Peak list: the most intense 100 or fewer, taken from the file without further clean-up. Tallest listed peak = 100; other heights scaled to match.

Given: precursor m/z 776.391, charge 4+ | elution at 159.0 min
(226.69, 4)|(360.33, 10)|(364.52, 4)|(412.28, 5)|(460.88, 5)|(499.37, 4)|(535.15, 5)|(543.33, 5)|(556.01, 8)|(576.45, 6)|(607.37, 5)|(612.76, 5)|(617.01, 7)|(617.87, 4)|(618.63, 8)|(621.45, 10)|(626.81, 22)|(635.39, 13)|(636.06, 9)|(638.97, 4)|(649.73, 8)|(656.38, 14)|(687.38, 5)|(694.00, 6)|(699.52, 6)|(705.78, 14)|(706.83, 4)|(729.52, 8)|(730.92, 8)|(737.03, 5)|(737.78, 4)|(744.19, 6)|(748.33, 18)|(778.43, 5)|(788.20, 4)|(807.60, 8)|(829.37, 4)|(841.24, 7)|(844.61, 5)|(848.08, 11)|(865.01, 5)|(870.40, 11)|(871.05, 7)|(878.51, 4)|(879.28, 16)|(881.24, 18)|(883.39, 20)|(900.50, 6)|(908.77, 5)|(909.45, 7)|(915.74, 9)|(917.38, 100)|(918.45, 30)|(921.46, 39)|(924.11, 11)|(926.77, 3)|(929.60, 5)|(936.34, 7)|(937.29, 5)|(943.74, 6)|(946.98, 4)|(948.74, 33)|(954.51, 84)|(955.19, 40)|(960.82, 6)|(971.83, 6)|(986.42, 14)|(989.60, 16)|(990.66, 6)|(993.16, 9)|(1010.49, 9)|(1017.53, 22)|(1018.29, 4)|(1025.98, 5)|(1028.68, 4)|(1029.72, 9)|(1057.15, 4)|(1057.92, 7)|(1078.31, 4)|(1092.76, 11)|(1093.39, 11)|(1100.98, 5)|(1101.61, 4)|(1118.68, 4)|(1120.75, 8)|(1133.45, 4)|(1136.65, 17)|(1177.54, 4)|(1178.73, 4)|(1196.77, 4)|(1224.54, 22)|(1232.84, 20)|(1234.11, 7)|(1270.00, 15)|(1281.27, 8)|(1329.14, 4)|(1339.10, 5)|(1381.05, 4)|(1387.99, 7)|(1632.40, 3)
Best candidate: IKVDEFVTHSLPFDQ[Deamidated]INEAFDLMHAGK
Estimated confidence: 0.80
Also possible: IKVDEFVTHSLPFDQIN[Deamidated]EAFDLMHAGK (confidence 0.10)
The site of the modification is ambiguous.
From protein: Alcohol dehydrogenase class-3 (ADH5, Q3ZC42); Location: 340-366
Peaks accounted for, taking the likeliest candidate: 412.28 y4; 543.33 y5; 635.39 b11++; 656.38 y6; 705.78 b18+++; 883.39 y23+++; 900.50 y8-H2O; 915.74 y24-H2O+++ or b8-NH3; 917.38 y16++; 921.46 y24+++; 936.34 b16++; 948.74 y25-H2O+++; 954.51 y25+++; 986.42 b26+++; 989.60 y9; 990.66 y9 isotope; 993.16 b17++; 1017.53 y18++; 1057.92 b18++; 1093.39 b19++; 1101.61 y10-NH3; 1118.68 y10; 1136.65 y20++; 1224.54 b21++; 1232.84 y11; 1270.00 b11

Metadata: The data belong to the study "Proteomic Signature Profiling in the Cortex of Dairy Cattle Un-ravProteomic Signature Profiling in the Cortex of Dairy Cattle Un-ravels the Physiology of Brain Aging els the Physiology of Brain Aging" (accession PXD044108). Sampled organism(s): Bos taurus. Recorded for this sample: material: brain cortex; health: healthy; treatment: aged (16-24 years). Proteolytic enzyme: trypsin. Setup: LTQ Orbitrap, CID. Fragments were measured at unit resolution, so match them within 0.5 m/z.